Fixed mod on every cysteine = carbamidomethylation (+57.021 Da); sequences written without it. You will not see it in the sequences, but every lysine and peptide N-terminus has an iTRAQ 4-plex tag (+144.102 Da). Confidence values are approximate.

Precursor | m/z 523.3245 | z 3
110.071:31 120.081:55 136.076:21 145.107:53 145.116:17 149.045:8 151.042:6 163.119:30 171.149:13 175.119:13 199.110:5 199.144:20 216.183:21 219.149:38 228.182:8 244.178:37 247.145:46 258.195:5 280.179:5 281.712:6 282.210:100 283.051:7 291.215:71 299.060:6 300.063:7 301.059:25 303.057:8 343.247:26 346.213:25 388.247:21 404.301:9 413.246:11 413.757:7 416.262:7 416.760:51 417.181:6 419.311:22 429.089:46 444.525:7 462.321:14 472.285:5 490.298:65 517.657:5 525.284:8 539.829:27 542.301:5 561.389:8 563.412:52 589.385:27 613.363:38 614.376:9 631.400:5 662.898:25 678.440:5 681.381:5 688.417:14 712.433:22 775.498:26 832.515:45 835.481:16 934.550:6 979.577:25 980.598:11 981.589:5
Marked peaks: 120.081 imm. F, 145.107 whole tag, 216.183 a1, 219.149 int VF-CO, 244.178 b1, 247.145 int VF, 282.210 y2²⁺, 291.215 y1, 343.247 b2, 346.213 int VFV, 388.247 y4²⁺, 416.760 y5²⁺, 417.181 int FGPD, 462.321 a3, 539.829 y7²⁺, 542.301 int GPDK, 561.389 a4, 563.412 y2, 589.385 b4, 613.363 y8²⁺, 662.898 y9²⁺, 678.440 y3, 775.498 y4, 832.515 y5, 979.577 y6
Assignment: VVFVFGPDKK
Match probability: 99%
PTMs: only the fixed ones | Calculated mass: 1566.9499 Da | Precursor error: +1.1 ppm | Intensity explained: 62% | Cleavages seen: 9 of 9 | Source protein: Peroxiredoxin-6 (PRDX6, P30041) | Organism: Homo sapiens

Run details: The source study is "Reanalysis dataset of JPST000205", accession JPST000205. The analysed material came from Homo sapiens. The sample: strain: HCT116; material: cells; health: colorectal cancer; itraq mix: metastatic clone (116, 117) vs non-metastatic parent clone (114, 115). Enzymatic digestion was performed using trypsin. Instrument of acquisition: LTQ Orbitrap Velos.